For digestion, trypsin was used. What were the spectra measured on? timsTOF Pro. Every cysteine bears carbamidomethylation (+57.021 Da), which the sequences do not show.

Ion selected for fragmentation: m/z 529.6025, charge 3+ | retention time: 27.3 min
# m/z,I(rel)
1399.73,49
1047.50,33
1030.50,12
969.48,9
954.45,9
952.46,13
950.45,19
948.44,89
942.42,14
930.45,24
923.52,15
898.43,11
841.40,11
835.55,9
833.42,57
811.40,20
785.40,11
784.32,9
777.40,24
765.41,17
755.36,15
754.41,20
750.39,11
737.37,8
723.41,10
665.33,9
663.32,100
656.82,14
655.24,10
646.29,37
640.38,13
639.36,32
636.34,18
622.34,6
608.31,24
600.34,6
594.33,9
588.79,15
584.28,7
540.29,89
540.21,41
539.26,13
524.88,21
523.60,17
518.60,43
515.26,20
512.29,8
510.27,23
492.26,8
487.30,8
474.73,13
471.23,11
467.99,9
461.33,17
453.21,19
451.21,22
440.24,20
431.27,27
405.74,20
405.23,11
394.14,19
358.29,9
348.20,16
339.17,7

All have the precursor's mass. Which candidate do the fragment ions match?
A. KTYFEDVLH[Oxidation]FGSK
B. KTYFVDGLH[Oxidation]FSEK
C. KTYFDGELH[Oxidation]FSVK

Choice B (KTYFVDGLH[Oxidation]FSEK).

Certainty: very likely
Fragment ions: 474.73 -> y8^2, 492.26 -> y4-H2O, 510.27 -> y4, 512.29 -> a4, 515.26 -> y9-H2O^2, 523.60 -> parent-H2O^3, 540.29 -> b4, 588.79 -> y10-H2O^2, 622.34 -> b5-NH3, 639.36 -> b5, 646.29 -> y5-NH3, 663.32 -> y5, 737.37 -> b6-NH3, 811.40 -> b7, 833.42 -> y7, 930.45 -> y8-H2O, 948.44 -> y8, 1030.50 -> y9-NH3, 1047.50 -> y9